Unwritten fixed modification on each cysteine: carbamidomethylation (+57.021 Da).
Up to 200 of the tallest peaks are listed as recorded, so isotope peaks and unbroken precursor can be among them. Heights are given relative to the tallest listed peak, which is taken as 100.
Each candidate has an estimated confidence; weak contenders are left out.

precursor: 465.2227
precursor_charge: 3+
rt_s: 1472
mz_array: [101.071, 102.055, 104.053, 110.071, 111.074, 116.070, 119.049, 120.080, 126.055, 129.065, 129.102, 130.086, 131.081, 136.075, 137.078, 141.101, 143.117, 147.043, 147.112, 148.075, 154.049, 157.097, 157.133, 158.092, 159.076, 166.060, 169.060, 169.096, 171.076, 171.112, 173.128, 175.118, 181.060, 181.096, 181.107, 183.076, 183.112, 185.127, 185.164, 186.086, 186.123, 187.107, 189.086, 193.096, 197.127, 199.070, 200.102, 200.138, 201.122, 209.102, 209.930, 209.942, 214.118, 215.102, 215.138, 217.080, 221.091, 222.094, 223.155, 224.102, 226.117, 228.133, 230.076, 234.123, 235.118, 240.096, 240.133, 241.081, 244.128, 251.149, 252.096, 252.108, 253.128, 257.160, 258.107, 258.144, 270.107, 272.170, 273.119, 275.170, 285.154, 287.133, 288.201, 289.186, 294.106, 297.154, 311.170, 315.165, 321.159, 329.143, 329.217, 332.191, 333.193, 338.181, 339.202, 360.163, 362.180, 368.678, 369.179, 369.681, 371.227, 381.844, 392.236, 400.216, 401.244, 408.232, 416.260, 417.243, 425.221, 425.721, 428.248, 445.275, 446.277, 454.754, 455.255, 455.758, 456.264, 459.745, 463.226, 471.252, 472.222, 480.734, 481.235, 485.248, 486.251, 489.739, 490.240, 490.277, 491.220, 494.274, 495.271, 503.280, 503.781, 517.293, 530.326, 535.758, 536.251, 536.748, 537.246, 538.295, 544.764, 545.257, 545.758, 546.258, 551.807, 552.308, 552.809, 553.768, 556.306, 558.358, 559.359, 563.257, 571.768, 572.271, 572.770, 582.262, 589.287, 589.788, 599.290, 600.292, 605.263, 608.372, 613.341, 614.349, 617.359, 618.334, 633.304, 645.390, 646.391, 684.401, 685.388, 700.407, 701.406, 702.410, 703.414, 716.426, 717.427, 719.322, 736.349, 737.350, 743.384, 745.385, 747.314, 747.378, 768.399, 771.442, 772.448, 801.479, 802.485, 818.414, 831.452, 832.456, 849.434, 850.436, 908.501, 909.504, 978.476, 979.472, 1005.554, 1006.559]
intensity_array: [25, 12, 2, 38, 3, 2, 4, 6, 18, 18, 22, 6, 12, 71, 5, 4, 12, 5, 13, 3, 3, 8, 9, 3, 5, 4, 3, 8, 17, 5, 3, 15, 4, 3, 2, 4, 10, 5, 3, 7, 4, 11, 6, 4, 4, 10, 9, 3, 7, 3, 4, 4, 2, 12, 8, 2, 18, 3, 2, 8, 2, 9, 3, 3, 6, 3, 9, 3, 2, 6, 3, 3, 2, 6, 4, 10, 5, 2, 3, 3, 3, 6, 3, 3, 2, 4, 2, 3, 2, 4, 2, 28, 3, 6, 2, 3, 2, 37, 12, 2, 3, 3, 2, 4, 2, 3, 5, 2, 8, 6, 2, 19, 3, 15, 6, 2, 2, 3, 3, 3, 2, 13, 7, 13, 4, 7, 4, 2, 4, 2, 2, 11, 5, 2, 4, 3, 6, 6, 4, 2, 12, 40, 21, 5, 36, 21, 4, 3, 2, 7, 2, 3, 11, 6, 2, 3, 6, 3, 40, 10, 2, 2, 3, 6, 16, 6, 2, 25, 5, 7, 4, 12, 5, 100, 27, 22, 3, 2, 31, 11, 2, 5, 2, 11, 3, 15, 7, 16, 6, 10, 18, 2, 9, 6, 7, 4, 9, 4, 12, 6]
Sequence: ESAQEIHNFYR
ID confidence: almost certain
Modifications: none
Monoisotopic mass: 1392.6422 Da
Error: +2.9 ppm
Intensity explained: 34%
Backbone bonds with an ion: 9 of 10
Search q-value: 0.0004
Protein: Spectrin alpha chain, non-erythrocytic 1-like (LOC116308157, A0A6P8J9G7)
Location: 255-265
Measured neutral mass: 1392.646 Da
Order not shown by the fragments: E1-S2
Ion assignments: 101.071: Imm-Q, 102.055: a1, 110.071: Imm-H, 111.074: Imm-H+i, 120.080: Imm-F, 136.075: Imm-Y, 137.078: Imm-Y+i, 158.092: y1-17, 175.118: y1, 189.086: a2, 199.070: b2-18, 217.080: b2, 270.107: b3-18, 287.133: internal-SAQ, 329.143: internal-AQE, 338.181: y2, 360.163: y5-17^2, 368.678: y5^2, 369.179: y5^2+i, 369.681: y5^2+2i, 425.221: y6^2, 425.721: y6^2+i, 480.734: y7-18^2, 481.235: y7-18^2+i, 485.248: y3, 486.251: y3+i, 489.739: y7^2, 490.240: y7^2+i, 544.764: y8-18^2, 545.257: y8-17^2, 545.758: y8-17^2+i, 546.258: y8-17^2+2i, 553.768: y8^2, 582.262: y4-17, 589.287: y9^2, 589.788: y9^2+i, 599.290: y4, 600.292: y4+i, 719.322: y5-17, 736.349: y5, 737.350: y5+i, 849.434: y6, 850.436: y6+i, 978.476: y7, 979.472: y7+i

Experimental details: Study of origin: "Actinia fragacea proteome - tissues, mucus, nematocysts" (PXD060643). Material from Actinia fragacea was analysed. Protein cleavage by trypsin. Measured on Q Exactive HF.